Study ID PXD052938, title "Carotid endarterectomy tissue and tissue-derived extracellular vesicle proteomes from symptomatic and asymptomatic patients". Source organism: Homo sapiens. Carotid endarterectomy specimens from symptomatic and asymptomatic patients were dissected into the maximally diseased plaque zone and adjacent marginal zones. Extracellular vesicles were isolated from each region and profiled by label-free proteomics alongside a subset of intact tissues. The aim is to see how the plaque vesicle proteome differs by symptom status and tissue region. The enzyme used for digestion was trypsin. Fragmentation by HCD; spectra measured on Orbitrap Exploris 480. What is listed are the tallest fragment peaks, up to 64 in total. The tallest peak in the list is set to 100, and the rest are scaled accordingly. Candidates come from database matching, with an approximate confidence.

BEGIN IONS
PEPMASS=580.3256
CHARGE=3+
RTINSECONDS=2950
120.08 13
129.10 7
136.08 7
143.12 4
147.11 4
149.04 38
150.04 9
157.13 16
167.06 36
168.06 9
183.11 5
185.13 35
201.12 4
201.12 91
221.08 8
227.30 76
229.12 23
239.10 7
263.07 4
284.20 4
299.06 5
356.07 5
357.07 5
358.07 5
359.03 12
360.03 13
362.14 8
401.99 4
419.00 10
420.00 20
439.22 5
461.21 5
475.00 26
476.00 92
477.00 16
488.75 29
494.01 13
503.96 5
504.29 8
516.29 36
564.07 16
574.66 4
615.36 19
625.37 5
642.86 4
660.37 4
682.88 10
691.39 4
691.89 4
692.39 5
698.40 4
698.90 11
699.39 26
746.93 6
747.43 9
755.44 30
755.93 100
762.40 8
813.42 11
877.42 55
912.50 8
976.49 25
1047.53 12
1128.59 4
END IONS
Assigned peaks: no assignments
Peptide call: not identified
Neutral mass: 1737.955 Da